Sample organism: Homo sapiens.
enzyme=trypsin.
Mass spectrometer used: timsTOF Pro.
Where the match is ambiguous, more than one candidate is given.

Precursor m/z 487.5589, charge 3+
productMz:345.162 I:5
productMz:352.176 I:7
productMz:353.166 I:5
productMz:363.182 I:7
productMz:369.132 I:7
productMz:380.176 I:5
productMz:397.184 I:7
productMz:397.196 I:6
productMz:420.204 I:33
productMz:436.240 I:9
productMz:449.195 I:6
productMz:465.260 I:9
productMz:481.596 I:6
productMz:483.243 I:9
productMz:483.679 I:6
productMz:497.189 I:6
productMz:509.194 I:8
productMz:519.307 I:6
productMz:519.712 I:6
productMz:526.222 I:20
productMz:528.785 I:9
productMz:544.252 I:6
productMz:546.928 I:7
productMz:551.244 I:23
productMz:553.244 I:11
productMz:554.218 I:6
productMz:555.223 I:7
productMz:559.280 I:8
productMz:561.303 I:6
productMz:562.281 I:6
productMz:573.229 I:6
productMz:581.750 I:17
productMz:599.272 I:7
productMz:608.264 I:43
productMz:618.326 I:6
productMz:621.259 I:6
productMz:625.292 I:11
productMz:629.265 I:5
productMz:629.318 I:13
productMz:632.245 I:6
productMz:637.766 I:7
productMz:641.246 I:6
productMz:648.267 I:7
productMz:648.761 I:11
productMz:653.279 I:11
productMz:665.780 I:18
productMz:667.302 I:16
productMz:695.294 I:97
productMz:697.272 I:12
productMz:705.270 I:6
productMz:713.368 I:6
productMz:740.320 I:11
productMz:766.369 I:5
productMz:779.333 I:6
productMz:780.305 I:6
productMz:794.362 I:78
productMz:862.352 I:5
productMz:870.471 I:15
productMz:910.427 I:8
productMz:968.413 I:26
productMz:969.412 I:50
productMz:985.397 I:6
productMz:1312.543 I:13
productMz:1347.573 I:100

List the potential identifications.
  IGQGHC[Propionamide]VSGMGMGR (confidence 0.99)

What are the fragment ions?
1347.573 y13, 695.294 y7, 794.362 y8, 608.264 y6, 420.204 y4, 968.413 y9, 551.244 y5, 665.780 y13-NH3^2, 581.750 y11^2, 667.302 b6, 553.244 y10^2, 910.427 b9, 363.182 y3, 369.132 GHC[Propionamide] internal, 766.369 b7

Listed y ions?
y3, y4, y5, y6, y7, y8, y9, y10, y11 and y13.

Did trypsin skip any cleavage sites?
Count: 0.